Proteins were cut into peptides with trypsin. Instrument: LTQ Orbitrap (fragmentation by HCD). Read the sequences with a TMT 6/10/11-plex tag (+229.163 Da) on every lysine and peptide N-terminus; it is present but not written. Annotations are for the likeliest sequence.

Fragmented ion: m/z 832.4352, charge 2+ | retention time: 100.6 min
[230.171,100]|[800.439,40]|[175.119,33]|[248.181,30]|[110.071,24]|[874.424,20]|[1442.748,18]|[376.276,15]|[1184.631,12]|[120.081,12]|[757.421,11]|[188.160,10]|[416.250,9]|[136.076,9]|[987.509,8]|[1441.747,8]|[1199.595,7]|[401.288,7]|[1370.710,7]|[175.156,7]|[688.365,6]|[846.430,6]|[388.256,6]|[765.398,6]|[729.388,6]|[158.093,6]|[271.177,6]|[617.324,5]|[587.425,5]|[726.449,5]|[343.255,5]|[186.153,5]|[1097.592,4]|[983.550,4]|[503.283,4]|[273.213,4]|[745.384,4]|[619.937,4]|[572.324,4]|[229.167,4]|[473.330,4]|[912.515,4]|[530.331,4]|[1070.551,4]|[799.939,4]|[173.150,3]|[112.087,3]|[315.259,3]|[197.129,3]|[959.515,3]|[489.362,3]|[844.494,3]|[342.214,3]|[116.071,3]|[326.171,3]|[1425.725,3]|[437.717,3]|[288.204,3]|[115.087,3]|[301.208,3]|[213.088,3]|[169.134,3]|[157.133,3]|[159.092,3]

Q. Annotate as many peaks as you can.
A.
175.119 y1 +R
288.204 y2 +I
401.288 y3 +L
530.331 y4 +E
416.250 b1 +W
503.283 b2 +S
617.324 b3 +N
688.365 b4 +A
745.384 b5 +G
874.424 b6 +E
987.509 b7 +L
158.093 y1-NH3
271.177 y2-NH3
726.449 y6-CH4SO
912.515 y8-CH4SO
983.550 y9-CH4SO
1097.592 y10-CH4SO
1184.631 y11-CH4SO
1070.551 b8-CH4SO
1199.595 b9-CH4SO
388.256 a1
846.430 a6
959.515 a7
800.439 precursor-CH4SO 2+
112.087 imm R-NH3
159.092 imm W
230.171 whole tag

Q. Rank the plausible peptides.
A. WSNAGELM[Oxidation]ELIR
Confidence in the match: 0.99

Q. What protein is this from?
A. Translation initiation factor eIF2B subunit beta (EIF2B2, P49770), residues 51 to 62.

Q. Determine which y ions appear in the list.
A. y1, y2, y3 and y4.

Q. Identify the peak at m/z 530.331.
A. You are looking at y4 at m/z 530.331, which corresponds to the last 4 residues (ELIR), charge 1+.

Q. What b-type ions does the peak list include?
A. b1, b2, b3, b4, b5, b6 and b7.